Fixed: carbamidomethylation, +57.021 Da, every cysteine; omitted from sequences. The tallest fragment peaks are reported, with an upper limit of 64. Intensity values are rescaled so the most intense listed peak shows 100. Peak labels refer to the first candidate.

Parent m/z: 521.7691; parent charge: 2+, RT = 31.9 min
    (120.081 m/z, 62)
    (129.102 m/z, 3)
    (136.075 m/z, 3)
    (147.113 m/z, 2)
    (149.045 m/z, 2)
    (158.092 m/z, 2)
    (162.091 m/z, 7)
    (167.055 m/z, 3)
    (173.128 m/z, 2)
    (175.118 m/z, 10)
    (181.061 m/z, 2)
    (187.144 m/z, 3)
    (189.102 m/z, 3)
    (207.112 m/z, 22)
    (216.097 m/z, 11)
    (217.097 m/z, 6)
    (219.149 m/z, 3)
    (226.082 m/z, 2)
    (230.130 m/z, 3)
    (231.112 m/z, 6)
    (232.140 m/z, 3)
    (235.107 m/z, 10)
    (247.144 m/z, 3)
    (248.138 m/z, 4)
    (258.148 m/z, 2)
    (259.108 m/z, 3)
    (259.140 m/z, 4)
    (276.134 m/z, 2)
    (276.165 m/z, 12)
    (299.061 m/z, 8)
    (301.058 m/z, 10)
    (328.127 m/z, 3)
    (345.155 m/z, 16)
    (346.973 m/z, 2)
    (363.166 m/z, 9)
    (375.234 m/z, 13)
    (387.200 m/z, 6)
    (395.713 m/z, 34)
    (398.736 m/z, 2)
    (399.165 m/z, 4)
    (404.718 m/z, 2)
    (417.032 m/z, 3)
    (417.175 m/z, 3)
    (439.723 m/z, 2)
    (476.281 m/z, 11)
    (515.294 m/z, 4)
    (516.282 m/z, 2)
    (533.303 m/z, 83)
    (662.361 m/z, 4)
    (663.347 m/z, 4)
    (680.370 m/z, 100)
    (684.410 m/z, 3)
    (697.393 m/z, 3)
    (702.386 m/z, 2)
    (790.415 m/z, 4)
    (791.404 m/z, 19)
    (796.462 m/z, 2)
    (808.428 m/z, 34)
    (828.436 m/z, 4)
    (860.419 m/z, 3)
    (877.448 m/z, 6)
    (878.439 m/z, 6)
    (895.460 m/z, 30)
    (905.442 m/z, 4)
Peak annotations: 175.118 = y1, 276.165 = y2, 375.234 = y3, 476.281 = y4, 533.303 = y5, 680.370 = y6, 808.428 = y7, 404.718 = y7^2+, 895.460 = y8, 235.107 = b2, 363.166 = b3, 158.092 = y1-NH3, 259.140 = y2-NH3, 230.130 = y4-NH3^2+, 515.294 = y5-H2O, 258.148 = y5-H2O^2+, 662.361 = y6-H2O, 663.347 = y6-NH3, 790.415 = y7-H2O, 791.404 = y7-NH3, 395.713 = y7-H2O^2+, 877.448 = y8-H2O, 878.439 = y8-NH3, 439.723 = y8-NH3^2+, 217.097 = b2-H2O, 345.155 = b3-H2O, 207.112 = a2, 216.097 = internal SQ, 248.138 = internal QF-CO, 276.134 = internal QF, 120.081 = F immonium
Suggested sequence: FSQFGTVTR [0.99]
Molecular formula: C47H71N13O14; Share of listed intensity explained: 83%; From protein: MKI67 FHA domain-interacting nucleolar phosphoprotein (NIFK, Q9BYG3); Species: Homo sapiens; Precursor neutral mass: 1041.524 Da

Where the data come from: Species of origin: Homo sapiens. These are HCD spectra.